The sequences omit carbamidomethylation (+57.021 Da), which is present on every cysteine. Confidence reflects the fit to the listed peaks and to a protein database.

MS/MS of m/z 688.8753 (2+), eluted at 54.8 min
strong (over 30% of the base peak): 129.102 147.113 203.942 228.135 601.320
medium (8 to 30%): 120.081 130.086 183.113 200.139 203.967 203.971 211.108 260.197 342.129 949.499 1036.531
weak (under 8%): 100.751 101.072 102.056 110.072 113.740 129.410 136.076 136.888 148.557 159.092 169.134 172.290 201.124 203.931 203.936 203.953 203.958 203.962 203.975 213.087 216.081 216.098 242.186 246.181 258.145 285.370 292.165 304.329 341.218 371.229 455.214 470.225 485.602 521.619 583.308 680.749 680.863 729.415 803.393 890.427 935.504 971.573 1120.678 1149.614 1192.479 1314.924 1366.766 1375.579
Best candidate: LNLSGYKPDEIK
Certainty: 99%
Modified residues: none; Formula: C62H101N15O20; Calculated monoisotopic mass: 1375.7347 Da; Precursor error: +1.0 ppm; Explained intensity: 71%; Observed mass: 1375.736 Da
Ion assignments: 228.135 = b2; 147.113 = y1; 129.102 = y1-H2O; 601.320 = y5; 130.086 = y1-NH3; 1036.531 = y9; 200.139 = a2; 260.197 = y2; 949.499 = y8; 183.113 = int LS-H2O; 211.108 = b2-NH3; 342.129 = int PDE; 1149.614 = y10; 341.218 = b3; 136.076 = imm(Y); 455.214 = int PDEI; 470.225 = int KPDE; 371.229 = y3-H2O; 102.056 = imm(E); 583.308 = y5-H2O; 242.186 = y2-H2O; 729.415 = y6; 292.165 = int YK; 201.124 = int LS; 258.145 = int LSG; 213.087 = int PD

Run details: The proteins were cleaved with trypsin. Acquired on Q Exactive.